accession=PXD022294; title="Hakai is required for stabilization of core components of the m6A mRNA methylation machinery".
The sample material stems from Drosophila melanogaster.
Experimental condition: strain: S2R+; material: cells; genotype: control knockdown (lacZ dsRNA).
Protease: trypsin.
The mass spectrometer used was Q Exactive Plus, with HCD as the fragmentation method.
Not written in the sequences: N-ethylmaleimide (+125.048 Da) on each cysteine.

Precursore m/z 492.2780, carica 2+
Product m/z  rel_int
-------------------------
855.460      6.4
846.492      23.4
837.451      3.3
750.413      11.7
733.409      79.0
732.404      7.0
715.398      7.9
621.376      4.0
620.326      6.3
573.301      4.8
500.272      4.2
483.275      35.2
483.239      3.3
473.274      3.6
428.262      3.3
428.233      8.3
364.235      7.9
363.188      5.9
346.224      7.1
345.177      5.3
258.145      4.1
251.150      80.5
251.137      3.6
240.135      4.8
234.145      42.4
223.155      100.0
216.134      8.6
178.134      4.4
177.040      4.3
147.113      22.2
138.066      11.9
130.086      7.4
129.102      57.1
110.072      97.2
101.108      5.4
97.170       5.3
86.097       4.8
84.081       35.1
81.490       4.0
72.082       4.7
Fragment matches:
y1+ +K	147.113
y2+ +S	234.145
y3+ +E	363.188
y5+ +EK	620.326
y6+ +I	733.409
y7+ +I	846.492
b2+ +HI	251.150
b3+ +I	364.235
b5+ +EK	621.376
b6+ +E	750.413
b7+ +S	837.451
y1-H2O+	129.102
y1-NH3+	130.086
y2-H2O+	216.134
y3-H2O+	345.177
y4-H2O+	473.274
y6-H2O+	715.398
b3-H2O+	346.224
b6-H2O+	732.404
a2+	223.155
parent-H2O++	483.275
int(EK-H2O)	240.135
int(EK)	258.145
int(IEKE)	500.272
immonium K-NH3	84.081
immonium L/I	86.097
immonium K	101.108
immonium H	110.072
First choice: HIIEKESK
Certainty: 99%
Competing matches: none in contention
Calculated monoisotopic mass: 982.5447 Da
Matched intensity: 91%
Residues whose order the peaks leave open: E4-K5